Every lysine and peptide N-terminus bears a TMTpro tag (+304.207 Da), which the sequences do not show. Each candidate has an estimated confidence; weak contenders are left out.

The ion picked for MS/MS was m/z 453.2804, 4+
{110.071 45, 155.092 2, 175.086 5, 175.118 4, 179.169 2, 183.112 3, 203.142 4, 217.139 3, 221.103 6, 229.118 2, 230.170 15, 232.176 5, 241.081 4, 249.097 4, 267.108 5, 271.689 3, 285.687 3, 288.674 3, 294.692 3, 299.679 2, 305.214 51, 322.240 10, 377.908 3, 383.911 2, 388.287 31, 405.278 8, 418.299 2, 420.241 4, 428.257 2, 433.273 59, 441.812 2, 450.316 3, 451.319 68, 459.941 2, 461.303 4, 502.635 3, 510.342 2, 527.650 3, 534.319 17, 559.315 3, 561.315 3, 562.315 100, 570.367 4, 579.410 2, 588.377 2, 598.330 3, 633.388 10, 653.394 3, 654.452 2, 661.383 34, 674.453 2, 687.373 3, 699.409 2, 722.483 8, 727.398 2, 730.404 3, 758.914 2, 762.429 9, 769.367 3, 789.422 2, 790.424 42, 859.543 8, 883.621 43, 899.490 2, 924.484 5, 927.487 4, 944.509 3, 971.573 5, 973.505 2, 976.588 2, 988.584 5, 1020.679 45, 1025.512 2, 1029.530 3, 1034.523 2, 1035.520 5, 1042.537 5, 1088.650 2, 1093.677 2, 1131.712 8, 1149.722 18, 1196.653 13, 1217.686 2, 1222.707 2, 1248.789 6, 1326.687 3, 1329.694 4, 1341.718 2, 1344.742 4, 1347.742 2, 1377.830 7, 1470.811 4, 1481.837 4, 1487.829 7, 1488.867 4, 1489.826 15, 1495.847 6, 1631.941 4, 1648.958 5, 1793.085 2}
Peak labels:
immonium H: 110.071
EV internal: 229.118
EH-H2O internal: 249.097
EH internal: 267.108
whole tag: 305.214
y4³⁺: 383.911
a1: 405.278
b1: 433.273
y1: 451.319
a2: 534.319
b2: 562.315
HK internal: 570.367
a3: 633.388
b3: 661.383
EHK internal: 699.409
a4: 762.429
b4: 790.424
y2: 883.621
a5: 899.490
b5: 927.487
y3: 1020.679
y4-H2O: 1131.712
y4: 1149.722
y5: 1248.789
y6: 1377.830
Interpretation: QEVEHKK (99%)
Share of listed intensity explained: 65%
From protein: Myosin-11 (Myh11, O08638)
Species: Mus musculus
Observed mass: 1809.092 Da

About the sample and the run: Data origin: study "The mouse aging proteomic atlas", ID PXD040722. Sample species: Mus musculus. Conditions of this sample: strain: C57BL/6J; genotype: wild type; mixed in run: ages 6, 15, 24 and 30 months. For digestion, trypsin was used. The instrument was Orbitrap Fusion Lumos.